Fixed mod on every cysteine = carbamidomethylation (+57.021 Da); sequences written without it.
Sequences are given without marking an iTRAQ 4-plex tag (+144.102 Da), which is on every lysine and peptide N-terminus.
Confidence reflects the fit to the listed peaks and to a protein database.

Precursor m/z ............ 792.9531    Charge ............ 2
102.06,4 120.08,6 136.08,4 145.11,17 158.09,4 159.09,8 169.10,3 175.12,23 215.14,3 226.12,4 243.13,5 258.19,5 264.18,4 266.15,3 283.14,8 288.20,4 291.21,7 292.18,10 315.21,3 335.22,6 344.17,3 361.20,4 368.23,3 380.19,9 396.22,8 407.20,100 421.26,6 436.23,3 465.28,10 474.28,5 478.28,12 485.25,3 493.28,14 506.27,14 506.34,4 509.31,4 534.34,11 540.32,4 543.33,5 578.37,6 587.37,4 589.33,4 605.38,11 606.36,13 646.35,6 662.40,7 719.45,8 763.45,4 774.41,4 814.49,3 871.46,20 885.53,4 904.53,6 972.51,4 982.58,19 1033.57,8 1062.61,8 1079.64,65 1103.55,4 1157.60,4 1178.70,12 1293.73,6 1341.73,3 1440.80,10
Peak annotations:
* 407.20 = b2
* 1079.64 = y9
* 175.12 = y1
* 982.58 = y8
* 145.11 = tag ion
* 493.28 = int(PPANL)
* 506.27 = b3
* 606.36 = int(PPANLI)
* 1178.70 = y10
* 478.28 = a3
* 292.18 = b1
* 380.19 = int(PPAN)
* 1062.61 = y9-NH3
* 159.09 = W immonium
* 396.22 = int(PANL)
* 283.14 = int(PAN)
* 1293.73 = y11
* 120.08 = F immonium
* 474.28 = y3
* 587.37 = y4
* 264.18 = a1
* 158.09 = y1-NH3
* 509.31 = int(PANLI)
* 885.53 = y7
* 361.20 = y2
* 540.32 = y9++
* 814.49 = y6
* 344.17 = y2-NH3
* 266.15 = int(PPA)
* 169.10 = int(PA)
Call: FDVPPANLILWR
How sure: 0.99
Also possible: none close
Molecular formula: C74[13C]3H117N18[15N]O17 | Precursor mass error: -1.9 ppm | Cleavages seen: 10 of 11 | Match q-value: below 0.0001 | From protein: Ciliary microtubule inner protein 3 (Cimip3, Q8K168) | Position in protein: 198-209 | Protein's organism: Mus musculus | Precursor neutral mass: 1583.892 Da | Stretches of unproven order: N7-L8

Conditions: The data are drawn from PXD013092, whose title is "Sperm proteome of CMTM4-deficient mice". The sample was taken from Mus musculus. Cleavage enzyme: trypsin. The peptides were measured on Q Exactive.